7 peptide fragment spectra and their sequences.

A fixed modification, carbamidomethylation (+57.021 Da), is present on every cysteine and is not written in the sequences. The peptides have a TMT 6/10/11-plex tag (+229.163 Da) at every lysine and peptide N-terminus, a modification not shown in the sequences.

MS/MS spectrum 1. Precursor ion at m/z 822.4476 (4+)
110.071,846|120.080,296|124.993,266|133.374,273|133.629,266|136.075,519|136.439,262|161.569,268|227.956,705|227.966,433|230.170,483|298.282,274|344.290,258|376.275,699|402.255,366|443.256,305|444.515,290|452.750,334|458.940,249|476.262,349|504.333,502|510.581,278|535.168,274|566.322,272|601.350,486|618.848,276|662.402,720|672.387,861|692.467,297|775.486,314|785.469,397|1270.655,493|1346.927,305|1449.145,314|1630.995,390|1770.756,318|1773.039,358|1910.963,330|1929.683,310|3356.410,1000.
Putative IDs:
- NSVAALPDGTDPHQLPGLDGLDVLSAQK	90%
Calculated monoisotopic mass: 3285.7611 Da | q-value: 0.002 | Residues whose order the peaks leave open: N1-A4, P7-D11, P12-V23, S25-A26
Ion assignments:
Imm-H	110.071
cleaved tag	230.170
y1	376.275
PHQL internal	476.262
y2	504.333
b4	601.350
y4	662.402
b5	672.387
y5	775.486
b6	785.469
b11	1270.655

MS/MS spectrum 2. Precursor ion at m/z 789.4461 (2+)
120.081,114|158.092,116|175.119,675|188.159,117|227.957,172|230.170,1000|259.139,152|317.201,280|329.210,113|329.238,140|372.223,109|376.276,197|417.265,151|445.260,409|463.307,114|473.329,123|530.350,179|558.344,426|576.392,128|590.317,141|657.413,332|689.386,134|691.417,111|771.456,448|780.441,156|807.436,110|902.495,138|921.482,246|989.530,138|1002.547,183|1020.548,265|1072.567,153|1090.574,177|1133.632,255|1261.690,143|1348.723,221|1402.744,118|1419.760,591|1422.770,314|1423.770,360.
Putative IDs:
- SQLVNMSTVLTR	99%
Calculated monoisotopic mass: 1576.8810 Da | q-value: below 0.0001 | Residues whose order the peaks leave open: V9-T11
Ion assignments:
y1-NH3	158.092
y1	175.119
cleaved tag	230.170
y2-NH3	259.139
b1	317.201
y3-NH3	372.223
a2	417.265
b2	445.260
a3	530.350
b3	558.344
b4	657.413
b5	771.456
prec-H2O++	780.441
y7	807.436
b6	902.495
y8	921.482
b7	989.530
y9-H2O	1002.547
y9	1020.548
b8-H2O	1072.567
b8	1090.574
y10	1133.632
y11	1261.690

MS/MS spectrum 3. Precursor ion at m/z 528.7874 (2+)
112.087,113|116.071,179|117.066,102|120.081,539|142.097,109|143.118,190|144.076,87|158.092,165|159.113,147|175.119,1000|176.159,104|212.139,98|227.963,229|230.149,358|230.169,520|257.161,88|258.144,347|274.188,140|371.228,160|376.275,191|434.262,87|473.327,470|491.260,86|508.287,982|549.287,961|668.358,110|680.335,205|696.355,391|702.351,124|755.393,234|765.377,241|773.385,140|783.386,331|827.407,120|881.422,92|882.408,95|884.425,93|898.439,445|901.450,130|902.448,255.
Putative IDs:
- FGDFSVR	99%
Calculated monoisotopic mass: 1055.5603 Da | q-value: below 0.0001 | Residues whose order the peaks leave open: none
Ion assignments:
Imm-R-NH3	112.087
Imm-F	120.081
y1-NH3	158.092
y1	175.119
cleaved tag	230.169
y2-NH3	257.161
y2	274.188
b2	434.262
y4-NH3	491.260
y4	508.287
b3	549.287
a4	668.358
y6	680.335
b4	696.355
a5	755.393
b5-H2O	765.377
b5	783.386

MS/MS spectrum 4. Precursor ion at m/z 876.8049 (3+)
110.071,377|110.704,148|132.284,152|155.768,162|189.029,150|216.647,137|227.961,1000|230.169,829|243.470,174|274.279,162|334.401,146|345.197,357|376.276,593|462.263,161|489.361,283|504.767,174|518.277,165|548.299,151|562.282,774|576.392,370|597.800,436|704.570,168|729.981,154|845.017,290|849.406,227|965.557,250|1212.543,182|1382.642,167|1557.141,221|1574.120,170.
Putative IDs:
- DPLATSHGDALLDQNFQSLK	90%
Calculated monoisotopic mass: 2627.3961 Da | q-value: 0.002 | Residues whose order the peaks leave open: P2-G8, L11-Q14, N15-Q17
Ion assignments:
Imm-H	110.071
cleaved tag	230.169
b1	345.197
y1	376.276
y2	489.361
b8++	504.767
b9++	562.282
y3	576.392
b10++	597.800
y6	965.557

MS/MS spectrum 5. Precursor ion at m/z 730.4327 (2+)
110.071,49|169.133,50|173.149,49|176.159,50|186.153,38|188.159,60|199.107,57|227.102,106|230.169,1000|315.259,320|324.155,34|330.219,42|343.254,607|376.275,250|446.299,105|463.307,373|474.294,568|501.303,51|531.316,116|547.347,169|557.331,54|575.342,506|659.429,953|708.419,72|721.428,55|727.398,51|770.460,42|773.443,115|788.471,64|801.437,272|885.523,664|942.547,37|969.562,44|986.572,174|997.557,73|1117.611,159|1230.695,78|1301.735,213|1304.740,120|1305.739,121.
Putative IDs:
- LMTPEPVSK	99%
Calculated monoisotopic mass: 1458.8522 Da | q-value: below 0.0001 | Residues whose order the peaks leave open: P6-V7
Ion assignments:
TP internal	199.107
PE internal	227.102
cleaved tag	230.169
a1	315.259
PEP internal	324.155
y4++	330.219
b1	343.254
y1	376.275
a2	446.299
y2	463.307
b2	474.294
a3	547.347
b3-H2O	557.331
b3	575.342
y4	659.429
prec-H2O++	721.428
y5-H2O	770.460
a5	773.443
y5	788.471
b5	801.437
y6	885.523
a7	969.562
y7	986.572
b7	997.557
y8	1117.611

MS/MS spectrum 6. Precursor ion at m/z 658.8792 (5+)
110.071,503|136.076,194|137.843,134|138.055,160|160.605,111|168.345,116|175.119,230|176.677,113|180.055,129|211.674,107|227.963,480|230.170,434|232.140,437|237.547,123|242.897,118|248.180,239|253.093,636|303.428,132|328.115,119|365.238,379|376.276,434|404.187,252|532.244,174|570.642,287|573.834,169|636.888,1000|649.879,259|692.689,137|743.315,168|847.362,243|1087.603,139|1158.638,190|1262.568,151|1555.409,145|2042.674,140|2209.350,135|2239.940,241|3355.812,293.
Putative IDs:
- DHSTGGGNSGYADNNESNNHWNNSQGDGR	90%
Calculated monoisotopic mass: 3289.3593 Da | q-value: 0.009 | Residues whose order the peaks leave open: D1-Y11, A12-E16, S17-W21, N22-S24, G26-D27
Ion assignments:
Imm-H	110.071
Imm-Y	136.076
y1	175.119
cleaved tag	230.170
y2	232.140
y4	404.187
y5	532.244
y13++	743.315
y8	847.362
b11	1262.568
b20-H2O	2239.940

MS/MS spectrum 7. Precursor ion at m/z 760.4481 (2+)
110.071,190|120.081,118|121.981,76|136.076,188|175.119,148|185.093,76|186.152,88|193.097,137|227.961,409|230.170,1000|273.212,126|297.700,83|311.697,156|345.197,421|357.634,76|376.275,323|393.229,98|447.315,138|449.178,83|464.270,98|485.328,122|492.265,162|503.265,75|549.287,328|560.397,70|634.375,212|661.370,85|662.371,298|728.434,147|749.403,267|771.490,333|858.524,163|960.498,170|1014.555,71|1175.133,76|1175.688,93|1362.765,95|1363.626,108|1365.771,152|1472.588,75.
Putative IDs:
- DFGISPNLAK	99%
Calculated monoisotopic mass: 1518.8812 Da | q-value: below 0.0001 | Residues whose order the peaks leave open: P6-N7
Ion assignments:
Imm-F	120.081
SP internal	185.093
cleaved tag	230.170
b1	345.197
y1	376.275
y2	447.315
a2	464.270
b2	492.265
b3	549.287
y3	560.397
a4	634.375
b4	662.371
b5	749.403
y5	771.490
y6	858.524
b7	960.498
y9	1175.688

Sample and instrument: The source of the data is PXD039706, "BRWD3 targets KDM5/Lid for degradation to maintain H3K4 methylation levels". Organism: Drosophila melanogaster. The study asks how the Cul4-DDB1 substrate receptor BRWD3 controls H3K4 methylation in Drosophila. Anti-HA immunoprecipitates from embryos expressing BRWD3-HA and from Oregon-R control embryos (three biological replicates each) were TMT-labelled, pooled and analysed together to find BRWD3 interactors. Sample conditions: material: embryos; time: 18-24 h after egg laying; extract: anti-HA immunoprecipitation; mixed conditions: BRWD3-HA IP and Oregon-R control IP, 3 replicates each. enzyme=trypsin. Instrument: Orbitrap Fusion; fragmentation: HCD.